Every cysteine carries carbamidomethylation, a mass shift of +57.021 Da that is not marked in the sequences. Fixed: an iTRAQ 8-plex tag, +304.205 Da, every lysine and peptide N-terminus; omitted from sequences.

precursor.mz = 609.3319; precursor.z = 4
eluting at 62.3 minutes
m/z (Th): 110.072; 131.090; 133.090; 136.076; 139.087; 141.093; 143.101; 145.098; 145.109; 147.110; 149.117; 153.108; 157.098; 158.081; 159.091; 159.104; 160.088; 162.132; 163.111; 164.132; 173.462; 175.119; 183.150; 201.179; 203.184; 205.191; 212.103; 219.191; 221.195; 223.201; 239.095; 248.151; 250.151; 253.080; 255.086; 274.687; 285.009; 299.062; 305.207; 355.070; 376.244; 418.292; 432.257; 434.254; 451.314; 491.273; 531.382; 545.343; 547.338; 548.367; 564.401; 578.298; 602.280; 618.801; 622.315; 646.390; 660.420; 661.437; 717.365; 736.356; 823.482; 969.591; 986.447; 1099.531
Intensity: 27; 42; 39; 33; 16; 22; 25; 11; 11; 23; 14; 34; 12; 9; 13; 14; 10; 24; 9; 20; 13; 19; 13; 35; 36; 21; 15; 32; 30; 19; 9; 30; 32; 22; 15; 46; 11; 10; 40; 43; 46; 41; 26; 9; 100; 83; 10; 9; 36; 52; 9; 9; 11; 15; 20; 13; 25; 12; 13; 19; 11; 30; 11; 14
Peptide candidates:
#1 ESGYNMIHLTPLQTLGLSR | 90%
PTMs: only the fixed ones
Chemical formula: C100[13C]7H176N29[15N]O32S
Theoretical neutral mass: 2433.2993 Da
Precursor error: -0.3 ppm
Explained intensity: 13%
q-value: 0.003
Observed mass: 2433.298 Da
Order not fixed by the main ion series: S2-G3, Y4-M6, L9-Q13, G16-S18
Assignments: 175.119 y1 +R, 432.257 y4 +GLS, 545.343 y5 +L, 646.390 y6 +T, 434.254 b1 +E, 578.298 b3 +SG, 986.447 b6 +YNM, 1099.531 b7 +I, 618.801 b8^2 +H, 717.365 b10-17^2, 110.072 Imm-H, 136.076 Imm-Y

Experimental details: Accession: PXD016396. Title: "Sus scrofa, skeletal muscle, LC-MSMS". Taxonomy: Sus scrofa domesticus. Sample details: run type: fraction series; strain: Duroc x Landrace x Large White crossbred; material: longissimus dorsi skeletal muscle; multiplexed diets: control (1.31% lysine), lysine deficiency (0.83% lysine), lysine rescue, pooled reference; fraction: 14. Digestion protease: trypsin. Instrument: Orbitrap Fusion (fragmentation by HCD).